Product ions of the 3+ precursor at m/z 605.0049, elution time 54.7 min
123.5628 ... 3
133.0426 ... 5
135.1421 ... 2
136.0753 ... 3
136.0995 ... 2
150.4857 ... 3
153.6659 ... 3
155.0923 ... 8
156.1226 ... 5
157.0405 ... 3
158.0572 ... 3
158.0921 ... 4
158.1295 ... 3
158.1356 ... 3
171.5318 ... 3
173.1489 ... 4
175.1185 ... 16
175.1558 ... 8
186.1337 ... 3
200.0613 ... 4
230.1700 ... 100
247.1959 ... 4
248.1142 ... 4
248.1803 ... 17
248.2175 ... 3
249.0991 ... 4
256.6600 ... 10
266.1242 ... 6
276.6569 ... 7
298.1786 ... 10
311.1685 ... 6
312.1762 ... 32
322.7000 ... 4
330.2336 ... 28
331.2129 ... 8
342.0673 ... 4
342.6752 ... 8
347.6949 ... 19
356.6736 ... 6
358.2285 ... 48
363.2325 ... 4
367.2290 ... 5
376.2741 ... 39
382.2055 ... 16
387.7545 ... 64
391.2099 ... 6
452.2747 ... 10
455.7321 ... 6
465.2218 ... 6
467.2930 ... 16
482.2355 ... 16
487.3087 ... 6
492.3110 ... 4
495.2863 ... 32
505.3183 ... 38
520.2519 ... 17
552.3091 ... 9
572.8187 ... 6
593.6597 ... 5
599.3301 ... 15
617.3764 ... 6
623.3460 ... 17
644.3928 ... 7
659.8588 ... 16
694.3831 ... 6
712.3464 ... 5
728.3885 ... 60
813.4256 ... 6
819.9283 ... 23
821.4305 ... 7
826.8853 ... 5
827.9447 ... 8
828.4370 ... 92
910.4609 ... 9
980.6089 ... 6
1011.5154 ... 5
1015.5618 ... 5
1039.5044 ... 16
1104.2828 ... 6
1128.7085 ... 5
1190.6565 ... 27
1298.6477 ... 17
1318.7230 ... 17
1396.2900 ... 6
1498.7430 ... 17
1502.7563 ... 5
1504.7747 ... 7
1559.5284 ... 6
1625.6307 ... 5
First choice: [TMT6plex]-QHQASEEIREK[TMT6plex]
Match confidence: confident
Molecular formula: C71[13C]8H131N21[15N]2O25 | Theoretical neutral mass: 1811.9896 Da | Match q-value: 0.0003 | Protein match: Spectrin beta chain, erythrocytic (SPTB, P11277) | Residues: 1973-1983 | Species: Homo sapiens | Measured neutral mass: 1811.993 Da
Explained peaks: 376.2741 y1, 505.3183 y2, 331.2129 y3(2+), 387.7545 y4(2+), 452.2747 y5(2+), 1190.6565 y8, 1318.7230 y9, 659.8588 y9(2+), 728.3885 y10(2+), 358.2285 b1, 495.2863 b2, 623.3460 b3, 312.1762 b3(2+), 694.3831 b4, 347.6949 b4(2+), 391.2099 b5(2+), 910.4609 b6, 455.7321 b6(2+), 1039.5044 b7, 520.2519 b7(2+), 487.3087 y2-H2O, 644.3928 y3-NH3, 322.7000 y3-NH3(2+), 1015.5618 y6-NH3, 382.2055 b5-H2O(2+), 330.2336 a1, 467.2930 a2, 599.3301 parent-NH3(3+), 266.1242 HQ internal, 230.1700 intact tag

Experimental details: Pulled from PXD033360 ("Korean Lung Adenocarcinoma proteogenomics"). The material is from Homo sapiens. Experimental condition: material: lung tissue; clinical group: never-smoker lung adenocarcinoma without EGFR or ALK alteration; extract: tryptic peptides, high-pH reversed-phase fraction, global proteome; fraction: 12. The proteins underwent trypsin digestion. Setup: Q Exactive, HCD.